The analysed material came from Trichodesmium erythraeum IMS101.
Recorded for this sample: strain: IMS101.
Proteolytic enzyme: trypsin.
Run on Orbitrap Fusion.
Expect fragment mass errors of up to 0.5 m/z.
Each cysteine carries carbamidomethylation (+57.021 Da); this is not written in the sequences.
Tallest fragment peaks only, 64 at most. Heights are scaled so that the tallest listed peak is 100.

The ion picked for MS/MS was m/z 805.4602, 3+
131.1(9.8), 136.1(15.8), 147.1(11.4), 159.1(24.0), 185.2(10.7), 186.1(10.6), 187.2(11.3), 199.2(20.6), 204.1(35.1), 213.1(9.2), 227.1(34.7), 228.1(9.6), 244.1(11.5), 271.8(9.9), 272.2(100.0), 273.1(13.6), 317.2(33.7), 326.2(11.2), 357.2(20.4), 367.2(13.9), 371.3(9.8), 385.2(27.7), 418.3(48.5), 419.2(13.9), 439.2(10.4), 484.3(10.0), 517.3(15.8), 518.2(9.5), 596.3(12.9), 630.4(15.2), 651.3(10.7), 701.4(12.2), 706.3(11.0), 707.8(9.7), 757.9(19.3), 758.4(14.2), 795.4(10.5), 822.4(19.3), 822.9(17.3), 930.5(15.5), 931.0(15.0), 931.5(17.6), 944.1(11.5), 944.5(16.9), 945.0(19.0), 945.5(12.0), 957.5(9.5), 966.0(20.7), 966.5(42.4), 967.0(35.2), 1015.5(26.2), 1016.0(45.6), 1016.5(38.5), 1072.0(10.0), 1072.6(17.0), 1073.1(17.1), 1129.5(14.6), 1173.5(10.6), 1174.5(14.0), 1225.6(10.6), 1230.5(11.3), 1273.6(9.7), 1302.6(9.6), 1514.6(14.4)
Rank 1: SALLVATDVYRPAAIDQLVTLGK
ID confidence: very high, 99%
Theoretical neutral mass: 2413.3581 Da; Intensity explained: 48%; Bond coverage: 14 of 22; Protein's organism: Trichodesmium erythraeum; Observed mass: 2413.359 Da; Residues whose order the peaks leave open: S1-A2, T7-D8, V9-R11, P12-D16
Peaks accounted for:
131.1(9.8) "a2", 136.1(15.8) "Y immonium", 147.1(11.4) "y1", 159.1(24.0) "b2", 185.2(10.7) "?", 186.1(10.6) "?", 187.2(11.3) "?", 199.2(20.6) "?", 204.1(35.1) "y2", 213.1(9.2) "?", 227.1(34.7) "?", 228.1(9.6) "?", 244.1(11.5) "a3", 271.8(9.9) "?", 272.2(100.0) "b3", 273.1(13.6) "?", 317.2(33.7) "y3", 326.2(11.2) "?", 357.2(20.4) "a4", 367.2(13.9) "b4-H2O", 371.3(9.8) "?", 385.2(27.7) "b4", 418.3(48.5) "y4", 419.2(13.9) "y4 13C", 439.2(10.4) "?", 484.3(10.0) "b5", 517.3(15.8) "y5", 518.2(9.5) "?", 596.3(12.9) "?", 630.4(15.2) "y6", 651.3(10.7) "?", 701.4(12.2) "?", 706.3(11.0) "?", 707.8(9.7) "?", 757.9(19.3) "?", 758.4(14.2) "y7", 795.4(10.5) "?", 822.4(19.3) "y15^2", 822.9(17.3) "?", 930.5(15.5) "y17^2", 931.0(15.0) "?", 931.5(17.6) "?", 944.1(11.5) "?", 944.5(16.9) "?", 945.0(19.0) "?", 945.5(12.0) "?", 957.5(9.5) "?", 966.0(20.7) "?", 966.5(42.4) "y18^2", 967.0(35.2) "?", 1015.5(26.2) "?", 1016.0(45.6) "y19^2", 1016.5(38.5) "?", 1072.0(10.0) "?", 1072.6(17.0) "y20^2", 1073.1(17.1) "?", 1129.5(14.6) "?", 1173.5(10.6) "?", 1174.5(14.0) "?", 1225.6(10.6) "y12", 1230.5(11.3) "?", 1273.6(9.7) "?", 1302.6(9.6) "?", 1514.6(14.4) "?"